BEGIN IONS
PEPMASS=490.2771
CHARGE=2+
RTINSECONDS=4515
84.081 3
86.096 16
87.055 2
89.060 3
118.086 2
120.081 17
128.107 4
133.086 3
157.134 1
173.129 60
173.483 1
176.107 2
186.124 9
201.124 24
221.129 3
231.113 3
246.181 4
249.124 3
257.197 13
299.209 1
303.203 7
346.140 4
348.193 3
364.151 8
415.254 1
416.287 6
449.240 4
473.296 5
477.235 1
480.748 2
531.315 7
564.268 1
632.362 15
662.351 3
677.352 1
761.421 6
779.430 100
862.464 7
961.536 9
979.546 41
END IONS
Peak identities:
118.09,y1 +V
246.18,y2 +K
303.20,y3 +G
416.29,y4 +I
531.32,y5 +D
632.36,y6 +T
779.43,y7 +F
201.12,b2 +SI
348.19,b3 +F
449.24,b4 +T
564.27,b5 +D
677.35,b6 +I
862.46,b8 +GK
761.42,y7-H2O
173.13,a2
979.55,p
186.12,internal-GK
221.13,internal-FT-CO
231.11,internal-FT-H2O
249.12,internal-FT
299.21,internal-IGK
346.14,internal-FTD-H2O
364.15,internal-FTD
477.24,internal-IFTD
84.08,imm(K-NH3)
86.10,imm(L/I)
120.08,imm(F)
Suggested sequence: SIFTDIGKV
P(correct): 0.99
Other contenders: none
Mods: none; Molecular formula: C45H74N10O14; Precursor error: +1.1 ppm; Explained intensity: 88%; Bonds covered: 7 of 8; From protein: Nuclear pore complex protein Nup160 (NUP160, Q12769); Taxon: Homo sapiens; Observed mass: 978.540 Da

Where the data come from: In terms of species, the sample is from Homo sapiens. Recorded for this sample: run type: fraction series; strain: SK-N-MC expressing HLA-A*02:01; material: cells; health: Ewing sarcoma; treatment: untreated; extract: HLA class I peptides (bb7.2 immunoprecipitation); fraction: 8. The workflow contained no protease digestion step. Instrument for these spectra: Orbitrap Fusion.